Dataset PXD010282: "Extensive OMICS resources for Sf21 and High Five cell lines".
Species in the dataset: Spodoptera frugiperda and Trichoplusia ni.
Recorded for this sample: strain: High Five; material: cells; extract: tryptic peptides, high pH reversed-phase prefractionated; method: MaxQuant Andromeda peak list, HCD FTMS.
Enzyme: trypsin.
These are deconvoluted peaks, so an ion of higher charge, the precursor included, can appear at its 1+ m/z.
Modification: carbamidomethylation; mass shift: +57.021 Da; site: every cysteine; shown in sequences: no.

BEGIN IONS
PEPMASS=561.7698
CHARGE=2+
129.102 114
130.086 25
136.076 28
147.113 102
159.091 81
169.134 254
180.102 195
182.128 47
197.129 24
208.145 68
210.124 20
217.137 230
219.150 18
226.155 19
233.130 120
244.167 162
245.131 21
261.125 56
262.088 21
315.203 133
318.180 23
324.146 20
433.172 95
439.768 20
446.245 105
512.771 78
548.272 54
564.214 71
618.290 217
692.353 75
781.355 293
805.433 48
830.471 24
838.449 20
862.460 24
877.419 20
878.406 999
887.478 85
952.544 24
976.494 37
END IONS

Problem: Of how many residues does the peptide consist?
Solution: The peptide has 10 residues.

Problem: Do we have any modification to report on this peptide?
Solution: None to report.

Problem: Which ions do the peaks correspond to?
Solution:
  147.11 y1 +K
  315.20 y3 +PA
  446.25 y4 +M
  618.29 y6 +GD
  781.36 y7 +Y
  878.41 y8 +P
  245.13 b2 +LM
  129.10 y1-H2O
  130.09 y1-NH3
  217.14 a2
  233.13 int(PY-CO)
  261.13 int(PY)
  433.17 int(PYGD)
  564.21 int(PYGDM)
  136.08 immonium Y

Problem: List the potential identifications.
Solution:
1. LMPYGDMPAK - 0.98

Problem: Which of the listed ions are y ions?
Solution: y1, y3, y4, y6, y7 and y8.

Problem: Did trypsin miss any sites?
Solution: Zero missed sites.

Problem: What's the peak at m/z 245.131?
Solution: The ion at m/z 245.131 is b2, corresponding to the first 2 residues (LM), charge 1+.